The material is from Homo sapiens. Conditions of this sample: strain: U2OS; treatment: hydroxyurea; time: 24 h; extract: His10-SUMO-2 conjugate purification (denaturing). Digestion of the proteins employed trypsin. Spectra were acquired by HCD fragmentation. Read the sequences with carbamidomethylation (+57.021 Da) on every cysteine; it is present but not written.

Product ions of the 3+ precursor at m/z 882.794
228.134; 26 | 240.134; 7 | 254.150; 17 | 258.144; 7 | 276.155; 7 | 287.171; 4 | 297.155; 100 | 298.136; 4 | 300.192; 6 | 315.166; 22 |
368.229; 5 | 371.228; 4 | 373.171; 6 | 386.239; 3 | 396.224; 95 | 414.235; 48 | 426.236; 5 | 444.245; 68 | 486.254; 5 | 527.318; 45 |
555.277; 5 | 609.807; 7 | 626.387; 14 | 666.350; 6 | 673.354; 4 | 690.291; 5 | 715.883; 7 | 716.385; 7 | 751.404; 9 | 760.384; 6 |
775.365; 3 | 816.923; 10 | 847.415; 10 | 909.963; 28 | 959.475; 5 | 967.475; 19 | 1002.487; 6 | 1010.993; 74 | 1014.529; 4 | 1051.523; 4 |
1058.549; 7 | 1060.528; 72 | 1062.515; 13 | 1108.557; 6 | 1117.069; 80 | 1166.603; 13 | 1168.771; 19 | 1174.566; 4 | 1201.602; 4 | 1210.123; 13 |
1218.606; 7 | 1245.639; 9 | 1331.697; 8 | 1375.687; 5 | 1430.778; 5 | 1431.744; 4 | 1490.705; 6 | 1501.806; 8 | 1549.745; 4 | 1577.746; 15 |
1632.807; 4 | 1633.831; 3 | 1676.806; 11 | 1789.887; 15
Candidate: (carb)-LASVLVSDWMAVIRSQSSTQPAEK (confidence 0.99)
Molecular formula: C114H188N32O38S
Calculated monoisotopic mass: 2645.3483 Da
Backbone bonds with an ion: 19 of 23
Protein match: Serine/threonine-protein phosphatase 1 regulatory subunit 10 (PPP1R10, Q96QC0)
Species: Homo sapiens
Neutral mass: 2645.360 Da
Order not shown by the fragments: S15-Q16, T19-Q20, P21-A22, E23-K24
What each peak is:
mz,ion
228.134,b2
258.144,y2-H2O
276.155,y2
287.171,a3
297.155,b3-H2O
300.192,int(SVL)
315.166,b3
371.228,int(ASVL)
386.239,a4
396.224,b4-H2O
414.235,b4
426.236,y4-H2O
444.245,y4
527.318,b5
555.277,y5-NH3
609.807,y11++
626.387,b6
666.350,y12++
673.354,y6
715.883,y13++
716.385,y13++ isotope
751.404,y14++
760.384,y7
816.923,y15++
847.415,y8
909.963,y16++
967.475,y17++
1002.487,y18-NH3++
1010.993,y18++
1014.529,b9
1051.523,y19-H2O++
1060.528,y19++
1062.515,y10
1108.557,y20-NH3++
1117.069,y20++
1166.603,y21++
1210.123,y22++
1218.606,y11
1245.639,y23++
1331.697,y12
1501.806,y14